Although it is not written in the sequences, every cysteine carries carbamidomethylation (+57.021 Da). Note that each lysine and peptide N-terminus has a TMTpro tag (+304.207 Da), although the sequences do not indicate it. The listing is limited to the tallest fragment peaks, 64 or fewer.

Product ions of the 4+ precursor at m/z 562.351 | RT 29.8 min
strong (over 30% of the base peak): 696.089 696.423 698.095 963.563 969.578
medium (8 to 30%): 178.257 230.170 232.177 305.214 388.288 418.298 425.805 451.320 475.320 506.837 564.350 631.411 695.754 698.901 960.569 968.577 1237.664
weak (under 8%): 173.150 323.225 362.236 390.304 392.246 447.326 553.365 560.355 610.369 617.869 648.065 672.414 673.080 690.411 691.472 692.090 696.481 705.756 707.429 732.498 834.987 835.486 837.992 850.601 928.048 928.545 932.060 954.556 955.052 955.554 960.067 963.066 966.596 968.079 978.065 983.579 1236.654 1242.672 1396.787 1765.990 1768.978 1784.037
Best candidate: IKPGDDEKK
Posterior probability: 90%
Modifications: only the fixed ones
Matched intensity: 16%
Cleavages seen: 5 of 8
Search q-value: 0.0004
Protein match: Titin (Ttn, A2ASS6)
Position in protein: 33518-33526
Protein's organism: Mus musculus
Precursor neutral mass: 2245.375 Da
Order not fixed by the main ion series: P3-D5, E7-K8
Fragment matches: 451.320 [y1], 506.837 [y3^2], 564.350 [y4^2], 1396.787 [y7], 698.901 [y7^2], 610.369 [y8^3], 418.298 [b1], 850.601 [b2], 425.805 [b2^2], 560.355 [b5^2], 617.869 [b6^2], 390.304 [a1], 305.214 [whole tag]

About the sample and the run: The specimen is from Mus musculus. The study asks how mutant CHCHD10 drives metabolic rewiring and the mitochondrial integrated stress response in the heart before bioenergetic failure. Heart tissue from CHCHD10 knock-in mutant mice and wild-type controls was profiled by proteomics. Experimental condition: material: heart. Enzyme: trypsin. For these measurements the instrument was Orbitrap Fusion Lumos and fragmentation was done by HCD.